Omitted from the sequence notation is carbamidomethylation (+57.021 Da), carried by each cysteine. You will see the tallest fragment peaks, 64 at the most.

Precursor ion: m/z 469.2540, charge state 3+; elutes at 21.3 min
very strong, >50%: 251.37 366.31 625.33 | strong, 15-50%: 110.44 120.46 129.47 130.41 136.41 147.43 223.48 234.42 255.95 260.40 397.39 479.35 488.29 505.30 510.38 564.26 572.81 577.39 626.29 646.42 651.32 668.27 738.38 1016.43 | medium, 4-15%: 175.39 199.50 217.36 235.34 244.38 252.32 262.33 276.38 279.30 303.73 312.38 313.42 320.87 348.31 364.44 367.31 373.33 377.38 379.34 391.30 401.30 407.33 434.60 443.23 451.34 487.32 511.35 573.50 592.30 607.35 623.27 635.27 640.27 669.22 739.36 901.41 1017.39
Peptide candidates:
- NFKDYIDLHIK [confident]
Calculated mass: 1404.7402 Da | Matched intensity: 52% | Organism: Drosophila melanogaster | Precursor neutral mass: 1404.740 Da | Order not shown by the fragments: I10-K11
Fragment annotation:
260.40: y2+
397.39: y3+
510.38: y4+
255.95: y4++
625.33: y5+
313.42: y5++
738.38: y6+
901.41: y7+
451.34: y7++
1016.43: y8+
572.81: y9++
646.42: y10++
262.33: b2+
668.27: b5+
391.30: b6++
379.34: y3-H2O+
607.35: y5-H2O+
373.33: b3-NH3+
487.32: b4-H2O+
488.29: b4-NH3+
505.30: b4+ or b8++
110.44: imm H
120.46: imm F
136.41: imm Y
511.35: y4+ M+1
626.29: y5+ M+1
669.22: b5+ M+1
739.36: y6+ M+1
1017.39: y8+ M+1

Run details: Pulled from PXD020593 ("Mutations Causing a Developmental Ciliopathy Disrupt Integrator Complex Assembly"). Species listed for the study: Drosophila melanogaster and Homo sapiens. The sample: strain: S2. The digest was prepared with trypsin. Which instrument? Orbitrap Fusion. Expect fragment mass errors of up to 0.5 m/z.